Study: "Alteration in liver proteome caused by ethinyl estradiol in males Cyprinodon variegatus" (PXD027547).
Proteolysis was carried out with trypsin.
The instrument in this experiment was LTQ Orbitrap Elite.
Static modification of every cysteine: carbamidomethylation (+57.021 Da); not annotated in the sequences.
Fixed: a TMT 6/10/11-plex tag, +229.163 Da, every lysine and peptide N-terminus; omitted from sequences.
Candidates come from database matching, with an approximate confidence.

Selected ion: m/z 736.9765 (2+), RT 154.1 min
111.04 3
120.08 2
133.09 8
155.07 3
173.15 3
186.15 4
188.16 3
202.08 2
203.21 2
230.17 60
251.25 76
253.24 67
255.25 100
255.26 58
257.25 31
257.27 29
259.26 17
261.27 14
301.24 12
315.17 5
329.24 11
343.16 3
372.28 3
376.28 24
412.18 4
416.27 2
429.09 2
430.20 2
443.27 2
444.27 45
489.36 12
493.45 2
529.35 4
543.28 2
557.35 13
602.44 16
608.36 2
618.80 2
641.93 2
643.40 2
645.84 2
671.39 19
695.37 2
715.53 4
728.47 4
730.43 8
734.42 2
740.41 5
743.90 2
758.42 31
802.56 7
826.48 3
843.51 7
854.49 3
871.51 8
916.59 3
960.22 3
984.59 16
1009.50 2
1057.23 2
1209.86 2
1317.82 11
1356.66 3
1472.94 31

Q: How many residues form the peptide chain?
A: It contains 9 residues.

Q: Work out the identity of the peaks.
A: cleaved tag (230.17), b2 (444.27), b5 (758.42), parent (1472.94), y1 (376.28), b4 (671.39), b7 (984.59), y3 (602.44), b3 (557.35), a1 (301.24), y2 (489.36), b1 (329.24), b6 (871.51), a5 (730.43), a6 (843.51), y5 (802.56), b5-H2O (740.41), internal LNS (315.17), y4 (715.53), a3 (529.35), parent-NH3^2 (728.47), b6-NH3 (854.49), internal DLN (343.16), internal DLNS (430.20), a4 (643.40), a2 (416.27)

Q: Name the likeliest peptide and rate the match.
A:
1. VDLNSILLK 99%

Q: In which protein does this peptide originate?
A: Ribonuclease T2 (A0A3Q2DBH5), residues 134 to 142.

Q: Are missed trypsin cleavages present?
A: None present.

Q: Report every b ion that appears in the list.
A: b1, b2, b3, b4, b5, b6 and b7.